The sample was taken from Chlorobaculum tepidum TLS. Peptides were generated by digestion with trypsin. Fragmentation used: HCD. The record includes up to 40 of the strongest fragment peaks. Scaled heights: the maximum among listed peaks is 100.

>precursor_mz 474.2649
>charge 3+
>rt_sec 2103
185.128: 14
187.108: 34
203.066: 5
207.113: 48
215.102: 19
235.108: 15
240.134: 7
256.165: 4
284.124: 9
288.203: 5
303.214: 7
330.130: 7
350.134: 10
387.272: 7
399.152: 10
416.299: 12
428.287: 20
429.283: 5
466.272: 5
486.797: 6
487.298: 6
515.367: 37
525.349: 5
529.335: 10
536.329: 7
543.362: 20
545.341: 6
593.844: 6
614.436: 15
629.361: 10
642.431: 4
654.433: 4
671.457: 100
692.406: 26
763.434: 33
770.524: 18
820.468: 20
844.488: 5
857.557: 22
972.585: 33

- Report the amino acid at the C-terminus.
  Lysine (K)

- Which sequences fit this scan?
  YADVDSVGVVIRK
Probability correct: 0.99

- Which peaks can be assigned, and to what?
  - SV internal, 187.108
- DS internal, 203.066
- a(2), 207.113
- DV internal, 215.102
- b(2), 235.108
- y(2), 303.214
- DVD internal, 330.130
- b(3), 350.134
- y(3), 416.299
- y(8)++, 429.283
- y(9)++, 486.797
- y(9)++ isotope, 487.298
- y(4), 515.367
- y(10)++, 536.329
- y(11)++, 593.844
- y(5), 614.436
- y(12)++, 629.361
- y(6)-NH3, 654.433
- y(6), 671.457
- y(7), 770.524
- y(8), 857.557
- y(9), 972.585
Likely interfering peptide: ALAYTPLAK (2+), giving b(2) 185.128, b(3) 256.165, y(4) 428.287, y(5) 529.335, y(7) 763.434